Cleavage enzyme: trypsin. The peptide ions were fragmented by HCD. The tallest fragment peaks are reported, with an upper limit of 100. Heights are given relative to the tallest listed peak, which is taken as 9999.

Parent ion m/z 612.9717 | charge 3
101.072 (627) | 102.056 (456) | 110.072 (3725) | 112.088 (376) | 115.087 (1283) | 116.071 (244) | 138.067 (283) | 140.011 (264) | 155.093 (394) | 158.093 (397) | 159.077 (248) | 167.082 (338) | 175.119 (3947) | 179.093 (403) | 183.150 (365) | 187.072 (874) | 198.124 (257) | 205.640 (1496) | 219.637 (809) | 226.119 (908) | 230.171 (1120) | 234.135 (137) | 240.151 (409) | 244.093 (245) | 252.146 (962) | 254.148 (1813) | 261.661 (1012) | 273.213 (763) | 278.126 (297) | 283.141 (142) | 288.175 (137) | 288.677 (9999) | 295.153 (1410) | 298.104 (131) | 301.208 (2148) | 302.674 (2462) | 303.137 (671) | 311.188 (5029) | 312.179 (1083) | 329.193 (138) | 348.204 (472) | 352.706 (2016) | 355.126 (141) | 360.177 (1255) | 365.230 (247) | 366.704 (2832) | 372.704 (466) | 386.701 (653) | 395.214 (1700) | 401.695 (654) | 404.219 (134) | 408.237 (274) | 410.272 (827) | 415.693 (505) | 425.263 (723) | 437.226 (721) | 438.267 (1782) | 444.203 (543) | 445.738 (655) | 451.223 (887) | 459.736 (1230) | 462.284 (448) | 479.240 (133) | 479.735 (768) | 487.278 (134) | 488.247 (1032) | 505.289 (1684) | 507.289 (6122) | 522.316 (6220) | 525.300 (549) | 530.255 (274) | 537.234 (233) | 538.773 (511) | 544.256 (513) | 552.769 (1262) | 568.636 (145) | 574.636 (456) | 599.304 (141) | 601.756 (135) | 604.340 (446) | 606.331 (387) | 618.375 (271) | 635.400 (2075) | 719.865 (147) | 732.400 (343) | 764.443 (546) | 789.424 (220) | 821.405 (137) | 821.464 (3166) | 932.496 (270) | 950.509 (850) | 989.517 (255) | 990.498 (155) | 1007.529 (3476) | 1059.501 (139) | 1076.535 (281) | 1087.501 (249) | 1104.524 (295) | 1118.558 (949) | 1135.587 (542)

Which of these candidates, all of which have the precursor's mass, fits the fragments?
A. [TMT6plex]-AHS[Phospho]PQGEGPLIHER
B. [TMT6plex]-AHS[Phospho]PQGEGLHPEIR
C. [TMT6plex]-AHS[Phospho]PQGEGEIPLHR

C, sequence [TMT6plex]-AHS[Phospho]PQGEGEIPLHR. b and y ions with a match: 13 for A, 13 for B and 19 for C.

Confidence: 0.99
Fragment assignments: y1 175.12, y2 312.18, y3 425.26, y4 522.32, y4²⁺ 261.66, y5 635.40, y6 764.44, y7 821.46, y8 950.51, y9 1007.53, y10 1135.59, b1 301.21, b2 438.27, b2²⁺ 219.64, b3²⁺ 303.14, b5²⁺ 415.69, b6²⁺ 444.20, b8²⁺ 537.23, b9²⁺ 601.76, y1-NH3 158.09, y2-NH3 295.15, y3-NH3 408.24, y4-NH3 505.29, y5-NH3 618.38, y8-H2O 932.50, y9-H2O 989.52, y9-NH3 990.50, y10-NH3 1118.56, y13-H3PO4²⁺ 719.87, b3-H3PO4 507.29, b3-H3PO4²⁺ 254.15, b4-H3PO4 604.34, b4-H3PO4²⁺ 302.67, b5-H3PO4 732.40, b5-H3PO4²⁺ 366.70, b6-H3PO4 789.42, b6-H3PO4²⁺ 395.21, b7-H3PO4²⁺ 459.74, b8-H3PO4²⁺ 488.25, b9-H3PO4 1104.52, b9-H3PO4²⁺ 552.77, a1 273.21, a2 410.27, internal GE-CO 159.08, internal GE 187.07, internal PQ-CO 198.12, internal PQ 226.12, internal GEG 244.09, internal PQG 283.14, internal PLH 348.20, immonium Q 101.07, immonium E 102.06, immonium H 110.07, immonium R-NH3 112.09, intact tag 230.17